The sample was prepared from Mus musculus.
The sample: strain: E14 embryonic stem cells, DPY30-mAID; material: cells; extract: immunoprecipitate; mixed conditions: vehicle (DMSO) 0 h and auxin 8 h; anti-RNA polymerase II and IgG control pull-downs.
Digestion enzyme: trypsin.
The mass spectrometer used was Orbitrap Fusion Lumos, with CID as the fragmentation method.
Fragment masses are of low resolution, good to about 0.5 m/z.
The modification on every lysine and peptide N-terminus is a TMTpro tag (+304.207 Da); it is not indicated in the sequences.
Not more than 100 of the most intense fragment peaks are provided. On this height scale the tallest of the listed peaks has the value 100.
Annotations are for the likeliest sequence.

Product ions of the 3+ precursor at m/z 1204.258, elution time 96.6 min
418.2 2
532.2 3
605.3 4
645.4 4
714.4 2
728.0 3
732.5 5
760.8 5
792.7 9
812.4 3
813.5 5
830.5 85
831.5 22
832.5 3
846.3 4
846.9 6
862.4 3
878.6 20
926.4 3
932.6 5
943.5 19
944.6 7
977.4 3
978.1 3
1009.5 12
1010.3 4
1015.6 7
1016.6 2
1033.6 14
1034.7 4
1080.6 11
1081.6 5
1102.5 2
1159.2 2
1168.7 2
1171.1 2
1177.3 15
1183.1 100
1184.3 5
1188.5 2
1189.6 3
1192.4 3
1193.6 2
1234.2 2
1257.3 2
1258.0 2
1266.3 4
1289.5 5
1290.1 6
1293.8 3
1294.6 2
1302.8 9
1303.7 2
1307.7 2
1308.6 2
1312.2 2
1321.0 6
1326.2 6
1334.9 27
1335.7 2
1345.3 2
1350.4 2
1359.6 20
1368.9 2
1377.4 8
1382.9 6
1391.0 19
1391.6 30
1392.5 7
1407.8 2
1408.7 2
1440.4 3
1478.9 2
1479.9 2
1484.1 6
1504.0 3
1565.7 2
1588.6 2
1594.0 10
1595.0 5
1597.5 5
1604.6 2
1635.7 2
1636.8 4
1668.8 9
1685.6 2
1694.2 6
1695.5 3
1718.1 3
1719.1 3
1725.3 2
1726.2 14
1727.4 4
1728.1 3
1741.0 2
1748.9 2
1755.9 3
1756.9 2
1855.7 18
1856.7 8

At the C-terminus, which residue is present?
Arginine (R)

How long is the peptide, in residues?
Residue count: 29.

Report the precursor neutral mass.
The calculation (m/z − 1.00728) × 3 returns 3609.752 Da.

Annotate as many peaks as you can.
605.3 -> y5, 830.5 -> y7, 943.5 -> y8, 1080.6 -> y9, 1307.7 -> y11, 728.0 -> y12++, 792.7 -> y13++, 1755.9 -> y15, 878.6 -> y15++, 1009.5 -> y17++, 1102.5 -> y19++, 1289.5 -> y22++, 418.2 -> b1, 645.4 -> b3, 732.5 -> b4, 932.6 -> b6, 1033.6 -> b7, 1293.8 -> b9, 1407.8 -> b10, 1478.9 -> b11, 1741.0 -> b13, 1334.9 -> b21++, 1391.6 -> b22++, 1668.8 -> b27++, 812.4 -> y7-H2O, 1015.6 -> b7-H2O, 944.6 -> y8 M+1, 1034.7 -> b7 M+1, 1081.6 -> y9 M+1, 1294.6 -> b9 M+1, 1408.7 -> b10 M+1, 1479.9 -> b11 M+1, 1756.9 -> y15 M+1

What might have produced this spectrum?
1) LNLSVTTPYNADFDGDEM[+15.9949]NLHLPQSLETR (confidence 99%)

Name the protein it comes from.
DNA-directed RNA polymerase II subunit RPB1 (Polr2a, P08775), residues 484 to 512.

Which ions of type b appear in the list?
b1, b3, b4, b6, b7, b9, b10, b11, b13, b21, b22 and b27.